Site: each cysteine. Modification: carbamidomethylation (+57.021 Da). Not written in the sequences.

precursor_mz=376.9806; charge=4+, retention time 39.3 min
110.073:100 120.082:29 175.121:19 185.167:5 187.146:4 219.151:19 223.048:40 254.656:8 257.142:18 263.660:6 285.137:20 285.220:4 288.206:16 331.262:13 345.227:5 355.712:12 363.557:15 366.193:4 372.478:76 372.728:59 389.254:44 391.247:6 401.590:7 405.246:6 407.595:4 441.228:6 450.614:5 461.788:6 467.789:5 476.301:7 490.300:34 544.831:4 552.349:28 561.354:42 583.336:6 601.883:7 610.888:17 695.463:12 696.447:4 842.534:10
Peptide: HFVGLRVLGHTLR (confidence 0.99)
Mods: none
Molecular formula: C69H113N23O15
Calculated monoisotopic mass: 1503.8787 Da
Error: +9.7 ppm
Matched peaks:
175.121 y1
288.206 y2
389.254 y3
263.660 y4 2+
583.336 y5
476.301 y8 2+
561.354 y10 2+
610.888 y11 2+
407.595 y11 3+
285.137 b2
441.228 b4
355.712 b6 2+
405.246 b7 2+
461.788 b8 2+
490.300 b9 2+
254.656 y4-H2O 2+
467.789 y8-NH3 2+
552.349 y10-H2O 2+
601.883 y11-H2O 2+
366.193 b3-H2O
257.142 a2
372.478 precursor-H2O 4+
110.073 imm. H
120.082 imm. F
372.728 precursor-H2O 4+ iso1

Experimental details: Sample source (organism): Homo sapiens. Enzymatic digestion was performed using trypsin. Fragmentation was carried out by HCD.